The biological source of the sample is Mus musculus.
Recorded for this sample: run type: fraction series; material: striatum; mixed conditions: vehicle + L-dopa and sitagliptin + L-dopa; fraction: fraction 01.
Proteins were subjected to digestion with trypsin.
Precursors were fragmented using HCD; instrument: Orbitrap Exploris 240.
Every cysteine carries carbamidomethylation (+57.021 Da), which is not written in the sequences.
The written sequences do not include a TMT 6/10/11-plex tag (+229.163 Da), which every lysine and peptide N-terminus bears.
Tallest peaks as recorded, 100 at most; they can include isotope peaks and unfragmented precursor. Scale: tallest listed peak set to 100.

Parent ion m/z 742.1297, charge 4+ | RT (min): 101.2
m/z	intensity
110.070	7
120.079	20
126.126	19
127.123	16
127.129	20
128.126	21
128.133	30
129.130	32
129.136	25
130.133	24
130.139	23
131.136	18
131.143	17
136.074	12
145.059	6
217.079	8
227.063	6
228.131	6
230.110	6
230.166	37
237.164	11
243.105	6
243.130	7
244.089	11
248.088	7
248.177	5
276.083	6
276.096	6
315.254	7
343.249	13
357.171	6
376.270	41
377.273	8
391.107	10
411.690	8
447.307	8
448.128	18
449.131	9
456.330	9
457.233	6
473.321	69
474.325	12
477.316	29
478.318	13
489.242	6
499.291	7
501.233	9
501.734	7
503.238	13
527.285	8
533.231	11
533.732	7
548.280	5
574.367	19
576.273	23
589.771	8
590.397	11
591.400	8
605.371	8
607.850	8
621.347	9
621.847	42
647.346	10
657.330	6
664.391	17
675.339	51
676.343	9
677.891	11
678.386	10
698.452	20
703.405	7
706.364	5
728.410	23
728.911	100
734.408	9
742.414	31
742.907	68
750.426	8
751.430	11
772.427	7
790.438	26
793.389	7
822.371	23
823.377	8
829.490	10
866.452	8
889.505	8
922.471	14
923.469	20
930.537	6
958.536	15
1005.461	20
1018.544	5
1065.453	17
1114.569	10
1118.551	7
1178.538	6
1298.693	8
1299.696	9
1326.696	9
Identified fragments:
376.27: y1
473.32: y2
237.16: y2++
574.37: y3
703.41: y4
790.44: y5
889.51: y6
1018.54: y7
489.24: b3
576.27: b4
675.34: b5
822.37: b6
1065.45: b8
1178.54: b9
772.43: y5-H2O
657.33: b5-H2O
548.28: a4
647.35: a5
357.17: internal QDL
457.23: internal TQNL
230.17: whole tag
126.13: reporter
127.12: reporter
127.13: reporter
128.13: reporter
128.13: reporter
129.13: reporter
129.14: reporter
130.13: reporter
130.14: reporter
131.14: reporter
131.14: reporter
377.27: y1 M+1
474.33: y2 M+1
676.34: b5 M+1
823.38: b6 M+1
Match: DSGSVM[+15.9949]QDLLTVTQNLEVSETPK (confidence 99%)
Precursor error: -15.8 ppm | Explained intensity: 44% | Cleavages seen: 13 of 22 | From protein: Melanoma-associated antigen D1 (Maged2, Q9ER67) | Neutral mass: 2964.490 Da | Residues whose order the peaks leave open: D1-G3, Q7-D8, L10-L16